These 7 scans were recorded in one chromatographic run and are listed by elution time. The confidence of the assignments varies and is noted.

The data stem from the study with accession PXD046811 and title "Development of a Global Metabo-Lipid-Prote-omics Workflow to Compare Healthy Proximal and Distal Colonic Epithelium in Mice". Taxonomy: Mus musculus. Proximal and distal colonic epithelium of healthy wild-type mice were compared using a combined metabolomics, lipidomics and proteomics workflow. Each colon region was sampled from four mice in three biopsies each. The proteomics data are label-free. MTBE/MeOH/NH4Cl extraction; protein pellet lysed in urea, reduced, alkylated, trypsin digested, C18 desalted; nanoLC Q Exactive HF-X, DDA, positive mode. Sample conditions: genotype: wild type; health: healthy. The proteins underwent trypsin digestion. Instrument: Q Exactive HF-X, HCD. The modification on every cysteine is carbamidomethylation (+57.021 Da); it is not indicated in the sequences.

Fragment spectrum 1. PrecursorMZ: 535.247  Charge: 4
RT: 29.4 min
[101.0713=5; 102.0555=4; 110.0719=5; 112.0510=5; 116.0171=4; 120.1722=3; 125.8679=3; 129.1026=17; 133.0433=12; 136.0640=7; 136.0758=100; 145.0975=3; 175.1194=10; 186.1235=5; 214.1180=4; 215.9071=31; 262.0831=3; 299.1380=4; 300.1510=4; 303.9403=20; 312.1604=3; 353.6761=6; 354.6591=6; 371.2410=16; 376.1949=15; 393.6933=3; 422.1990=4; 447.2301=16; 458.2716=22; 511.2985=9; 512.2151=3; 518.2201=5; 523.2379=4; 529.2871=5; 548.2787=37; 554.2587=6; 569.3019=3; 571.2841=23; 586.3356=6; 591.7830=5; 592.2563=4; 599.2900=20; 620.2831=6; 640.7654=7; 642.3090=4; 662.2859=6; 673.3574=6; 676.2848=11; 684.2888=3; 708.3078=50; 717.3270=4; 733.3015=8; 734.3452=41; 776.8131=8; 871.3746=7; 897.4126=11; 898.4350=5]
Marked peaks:
101.07  Imm-Q
110.07  Imm-H
133.04  Imm-C(cam)
175.12  y1
186.12  y3 2+
214.12  b2
371.24  y3
458.27  y4
518.22  b14 3+
569.30  y5-NH3
586.34  y5
640.77  b11 2+
673.36  y6
676.28  b12 2+
733.30  b13 2+
776.81  b14 2+
Candidate: VNCDHGPRPSCANSQSPVR (confidence 0.90)
Chemical formula: C84H136N32O30S2
Calculated monoisotopic mass: 2136.9542 Da
Share of listed intensity explained: 21%
Backbone bonds with an ion: 8 of 18
Apparently also in the isolation window: KQEGQYYCTASNR, charge 3, m/z 535.58; its peaks: y3 376.19, y4 447.23, y5 548.28, b5 571.28, y6 708.31, b6 734.35, y7 871.37, b7 897.41

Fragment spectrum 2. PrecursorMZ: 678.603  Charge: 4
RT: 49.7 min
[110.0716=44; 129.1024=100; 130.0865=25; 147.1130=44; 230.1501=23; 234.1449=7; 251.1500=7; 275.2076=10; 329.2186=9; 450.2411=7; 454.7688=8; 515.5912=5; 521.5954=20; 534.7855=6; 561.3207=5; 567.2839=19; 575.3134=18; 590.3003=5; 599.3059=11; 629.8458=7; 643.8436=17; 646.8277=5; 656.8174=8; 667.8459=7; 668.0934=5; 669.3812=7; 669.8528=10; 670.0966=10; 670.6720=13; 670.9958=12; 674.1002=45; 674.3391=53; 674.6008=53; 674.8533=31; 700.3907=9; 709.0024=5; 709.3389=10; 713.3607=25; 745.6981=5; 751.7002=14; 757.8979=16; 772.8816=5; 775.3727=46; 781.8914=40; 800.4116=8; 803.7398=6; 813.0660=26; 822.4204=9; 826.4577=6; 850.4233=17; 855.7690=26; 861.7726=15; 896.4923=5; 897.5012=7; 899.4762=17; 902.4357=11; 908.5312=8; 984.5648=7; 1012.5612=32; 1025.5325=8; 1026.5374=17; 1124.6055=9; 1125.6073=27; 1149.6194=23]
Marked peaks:
110.07  Imm-H
129.10  y1-H2O
130.09  y1-NH3
147.11  y1
251.15  IH internal
275.21  y2
450.24  b8 2+
454.77  y8 2+
521.60  y13 3+
534.79  y9 2+
567.28  y14 3+
575.31  b10 2+
590.30  y10-H2O 2+
599.31  y10 2+
643.84  b11 2+
656.82  y11 2+
674.10  precursor-H2O 4+
674.34  precursor-NH3 4+
700.39  b12 2+
709.00  b18 3+
709.34  b18 3+ 13C
713.36  y12 2+
751.70  b19 3+
757.90  b13 2+
772.88  y13-H2O 2+
775.37  b20 3+
781.89  y13 2+
800.41  b7
813.07  b21 3+
822.42  b14 2+
850.42  y14 2+
855.77  b22 3+
899.48  b8
902.44  b15 2+
908.53  y8
984.56  a9
1012.56  b9
1149.62  b10
Candidate: TSNRPLMVIHHLDECPHSQALKK (confidence 0.99)
Chemical formula: C116H191N37O34S2
Calculated monoisotopic mass: 2710.3796 Da
Share of listed intensity explained: 72%
Backbone bonds with an ion: 14 of 22

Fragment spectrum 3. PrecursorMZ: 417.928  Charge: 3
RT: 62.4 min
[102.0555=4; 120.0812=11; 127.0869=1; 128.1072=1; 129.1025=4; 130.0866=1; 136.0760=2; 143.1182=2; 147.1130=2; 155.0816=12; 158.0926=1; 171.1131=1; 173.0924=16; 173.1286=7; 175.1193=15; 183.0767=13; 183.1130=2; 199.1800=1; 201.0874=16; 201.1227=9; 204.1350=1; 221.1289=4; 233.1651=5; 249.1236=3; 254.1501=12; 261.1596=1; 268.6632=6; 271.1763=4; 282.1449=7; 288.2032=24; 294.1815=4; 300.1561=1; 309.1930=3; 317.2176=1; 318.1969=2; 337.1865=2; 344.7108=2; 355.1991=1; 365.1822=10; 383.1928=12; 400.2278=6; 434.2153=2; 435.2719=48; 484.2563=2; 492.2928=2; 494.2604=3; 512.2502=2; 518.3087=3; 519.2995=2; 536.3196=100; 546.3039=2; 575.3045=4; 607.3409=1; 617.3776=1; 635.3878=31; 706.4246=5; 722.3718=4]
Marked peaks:
120.08  Imm-F
158.09  y1-NH3
175.12  y1
221.13  a2
249.12  b2
309.19  b5 2+
617.38  b5
Candidate: TFRVLLPLHR (confidence 0.90)
Chemical formula: C59H98N18O12
Calculated monoisotopic mass: 1250.7612 Da
Share of listed intensity explained: 9%
Backbone bonds with an ion: 3 of 9
Apparently also in the isolation window: EAVTFLR, charge 2, m/z 418.24; its peaks: b2 201.09, y2 288.20, b3 300.16, y3 435.27, y4 536.32, y5 635.39, y6 706.42

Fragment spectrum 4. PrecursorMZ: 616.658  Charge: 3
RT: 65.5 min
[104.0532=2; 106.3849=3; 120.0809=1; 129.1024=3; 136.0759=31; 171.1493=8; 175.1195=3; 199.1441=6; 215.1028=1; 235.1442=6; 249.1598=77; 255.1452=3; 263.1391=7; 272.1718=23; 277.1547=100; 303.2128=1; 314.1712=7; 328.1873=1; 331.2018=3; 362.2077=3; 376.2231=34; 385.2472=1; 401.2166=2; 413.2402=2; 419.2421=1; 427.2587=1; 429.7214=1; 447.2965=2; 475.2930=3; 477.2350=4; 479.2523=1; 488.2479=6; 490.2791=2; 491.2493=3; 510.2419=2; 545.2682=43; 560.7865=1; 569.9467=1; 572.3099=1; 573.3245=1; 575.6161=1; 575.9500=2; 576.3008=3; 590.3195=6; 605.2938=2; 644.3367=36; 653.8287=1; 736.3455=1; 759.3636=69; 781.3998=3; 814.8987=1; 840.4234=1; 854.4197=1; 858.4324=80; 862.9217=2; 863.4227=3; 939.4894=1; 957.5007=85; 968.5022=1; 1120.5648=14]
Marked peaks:
120.08  Imm-F
136.08  Imm-Y
175.12  y1
255.15  y2-NH3
272.17  y2
419.24  y3
490.28  y4
781.40  y6
968.50  b11
Candidate: LGHPPPPGASGVYQAFPR (confidence 0.90)
Chemical formula: C86H126N24O22
Calculated monoisotopic mass: 1846.9479 Da
Share of listed intensity explained: 10%
Backbone bonds with an ion: 6 of 17
Apparently also in the isolation window: IYVVDVGSEPR, charge 2, m/z 617.33; its peaks: b2 277.15, b3 376.22, y3 401.22, b4 475.29, y4 488.25, y5 545.27, b5 590.32, y6 644.34, y7 759.36, y8 858.43, y9 957.50, y10 1120.56

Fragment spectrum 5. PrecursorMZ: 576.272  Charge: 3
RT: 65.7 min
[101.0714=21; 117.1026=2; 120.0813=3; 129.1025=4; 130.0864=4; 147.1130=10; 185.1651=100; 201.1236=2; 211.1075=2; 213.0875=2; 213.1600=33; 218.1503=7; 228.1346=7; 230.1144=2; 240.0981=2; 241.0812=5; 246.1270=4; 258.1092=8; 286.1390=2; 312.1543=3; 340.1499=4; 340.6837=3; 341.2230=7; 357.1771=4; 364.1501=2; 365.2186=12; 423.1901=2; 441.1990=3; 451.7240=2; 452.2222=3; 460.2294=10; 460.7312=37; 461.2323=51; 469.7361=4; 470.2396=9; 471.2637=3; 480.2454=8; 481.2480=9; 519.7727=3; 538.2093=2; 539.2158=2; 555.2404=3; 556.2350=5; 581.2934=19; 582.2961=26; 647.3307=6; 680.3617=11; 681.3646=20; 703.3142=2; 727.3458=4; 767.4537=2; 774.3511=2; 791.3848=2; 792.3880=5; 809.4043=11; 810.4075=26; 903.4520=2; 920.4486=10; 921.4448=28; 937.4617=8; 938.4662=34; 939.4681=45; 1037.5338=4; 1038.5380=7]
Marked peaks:
120.08  Imm-F
129.10  y1-H2O
130.09  y1-NH3
147.11  y1
201.12  b2
218.15  y2
365.22  y3
582.30  y5-NH3
Candidate: TVYPSNYSSEFSFAK (confidence 0.90)
Chemical formula: C80H111N17O26
Calculated monoisotopic mass: 1725.7886 Da
Share of listed intensity explained: 10%
Backbone bonds with an ion: 4 of 14
Apparently also in the isolation window: LVQEVTDFAK, charge 2, m/z 575.31; its peaks: b2 213.16, y4 480.25, y5 581.29, y6 680.36, y7 809.40, y8 937.46

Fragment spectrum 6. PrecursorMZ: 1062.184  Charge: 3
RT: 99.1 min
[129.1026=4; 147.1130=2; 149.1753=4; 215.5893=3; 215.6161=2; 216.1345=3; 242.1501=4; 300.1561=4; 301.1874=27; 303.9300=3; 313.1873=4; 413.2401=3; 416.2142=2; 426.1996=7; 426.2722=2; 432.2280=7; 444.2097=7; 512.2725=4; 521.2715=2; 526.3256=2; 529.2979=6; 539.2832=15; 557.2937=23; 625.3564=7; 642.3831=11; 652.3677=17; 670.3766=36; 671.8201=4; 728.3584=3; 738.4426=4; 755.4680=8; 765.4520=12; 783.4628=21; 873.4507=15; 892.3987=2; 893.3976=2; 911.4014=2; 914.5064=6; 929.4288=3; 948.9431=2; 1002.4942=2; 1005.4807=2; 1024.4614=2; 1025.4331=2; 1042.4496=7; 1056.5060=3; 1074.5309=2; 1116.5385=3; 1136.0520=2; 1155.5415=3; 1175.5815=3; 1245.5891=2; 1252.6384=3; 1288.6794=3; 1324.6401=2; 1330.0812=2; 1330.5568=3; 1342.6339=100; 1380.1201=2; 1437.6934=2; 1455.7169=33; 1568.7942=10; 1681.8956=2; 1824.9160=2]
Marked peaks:
216.13  b2
892.40  b14 2+
914.51  y9
948.94  b15 2+
1005.48  b16 2+
1056.51  precursor-NH3 3+
1074.53  y10
1175.58  y11
1288.68  y12
Candidate: SKNYEFM(ox)WNPHLGYILTCPSNLGTGLR (confidence 0.60); another sequence or form (confidence 0.40)
Apparently also in the isolation window: SGLGELILPENEPGSSIMPGK, charge 2, m/z 1063.05; its peaks: y1 147.11, y3 301.19, y4 432.23, b5 444.21, b6 557.29, b7 670.38, b8 783.46, y9 873.45, y10 1002.49, y11 1116.54, b12 1252.64, y13 1342.63, y14 1455.72, y15 1568.79, b18 1824.92

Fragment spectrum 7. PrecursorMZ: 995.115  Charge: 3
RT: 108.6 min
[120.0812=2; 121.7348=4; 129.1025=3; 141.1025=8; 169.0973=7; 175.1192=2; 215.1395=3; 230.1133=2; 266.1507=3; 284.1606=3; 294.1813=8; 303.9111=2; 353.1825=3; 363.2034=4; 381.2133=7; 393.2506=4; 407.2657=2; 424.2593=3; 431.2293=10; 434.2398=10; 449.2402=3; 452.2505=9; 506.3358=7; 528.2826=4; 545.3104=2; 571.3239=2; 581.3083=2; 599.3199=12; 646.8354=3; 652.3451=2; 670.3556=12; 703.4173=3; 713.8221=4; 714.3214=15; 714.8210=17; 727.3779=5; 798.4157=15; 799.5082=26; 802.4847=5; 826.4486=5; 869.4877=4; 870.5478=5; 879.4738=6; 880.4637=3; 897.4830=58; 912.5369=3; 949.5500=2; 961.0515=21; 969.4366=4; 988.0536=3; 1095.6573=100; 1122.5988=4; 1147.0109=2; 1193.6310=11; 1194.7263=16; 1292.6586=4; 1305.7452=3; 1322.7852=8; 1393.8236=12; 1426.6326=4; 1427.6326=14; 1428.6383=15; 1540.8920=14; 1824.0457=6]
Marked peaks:
120.08  Imm-F
175.12  y1
646.84  y11 2+
969.44  y8
1292.66  y11
Candidate: DGKDYIFEVMDCSMPLIGEHQVEDR (confidence 0.60); another sequence or form (confidence 0.40)